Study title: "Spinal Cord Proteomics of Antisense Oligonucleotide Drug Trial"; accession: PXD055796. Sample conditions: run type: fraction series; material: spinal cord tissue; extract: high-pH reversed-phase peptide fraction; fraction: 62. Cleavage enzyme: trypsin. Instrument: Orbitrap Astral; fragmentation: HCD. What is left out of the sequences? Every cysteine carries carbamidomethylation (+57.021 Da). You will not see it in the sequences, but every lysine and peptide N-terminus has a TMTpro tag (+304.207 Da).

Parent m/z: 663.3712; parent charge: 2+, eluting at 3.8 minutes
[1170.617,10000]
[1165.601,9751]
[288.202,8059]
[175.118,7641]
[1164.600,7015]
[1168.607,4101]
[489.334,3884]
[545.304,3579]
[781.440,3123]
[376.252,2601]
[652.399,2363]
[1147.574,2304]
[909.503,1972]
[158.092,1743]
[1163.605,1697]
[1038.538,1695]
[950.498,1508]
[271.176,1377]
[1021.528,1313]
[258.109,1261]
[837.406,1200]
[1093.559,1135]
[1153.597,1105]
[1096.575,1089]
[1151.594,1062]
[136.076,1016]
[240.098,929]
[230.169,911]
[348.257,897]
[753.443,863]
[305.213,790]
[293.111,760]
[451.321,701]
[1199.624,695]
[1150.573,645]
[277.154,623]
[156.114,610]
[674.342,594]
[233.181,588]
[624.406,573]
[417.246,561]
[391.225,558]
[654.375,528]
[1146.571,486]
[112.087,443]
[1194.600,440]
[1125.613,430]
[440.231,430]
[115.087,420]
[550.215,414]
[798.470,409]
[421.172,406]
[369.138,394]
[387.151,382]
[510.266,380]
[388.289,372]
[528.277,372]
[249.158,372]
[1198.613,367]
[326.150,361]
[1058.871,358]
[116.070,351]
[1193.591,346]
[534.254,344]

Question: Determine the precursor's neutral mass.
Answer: 1324.728 Da, where the mass equals 2 times (m/z − 1.00728).

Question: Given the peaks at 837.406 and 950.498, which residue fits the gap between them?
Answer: The observed gap, 113.092, agrees with the residue mass of leucine or isoleucine (L/I), 113.084.

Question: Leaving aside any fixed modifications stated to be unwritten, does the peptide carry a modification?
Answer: Nope.

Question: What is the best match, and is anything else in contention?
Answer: ALYEQEIR (0.99)

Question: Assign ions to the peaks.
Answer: 112.087 Imm-R-NH3 | 136.076 Imm-Y | 158.092 y1-NH3+ | 175.118 y1+ | 240.098 int EQ-H2O | 249.158 int LY-CO | 258.109 int EQ | 271.176 y2-NH3+ | 277.154 int LY | 288.202 y2+ | 293.111 int YE | 305.213 whole tag | 348.257 a1+ | 369.138 int EQE-H2O | 376.252 b1+ | 387.151 int EQE | 417.246 y3+ | 421.172 int YEQ | 489.334 b2+ | 528.277 y4-NH3+ | 534.254 int LYEQ | 545.304 y4+ | 550.215 int YEQE | 624.406 a3+ | 652.399 b3+ | 654.375 p-H2O++ | 674.342 y5+ | 753.443 a4+ | 781.440 b4+ | 837.406 y6+ | 909.503 b5+ | 950.498 y7+ | 1021.528 b6-NH3+ | 1038.538 b6+

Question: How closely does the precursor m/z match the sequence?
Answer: By calculation the m/z is 663.3729, which means an error of -2.5 ppm.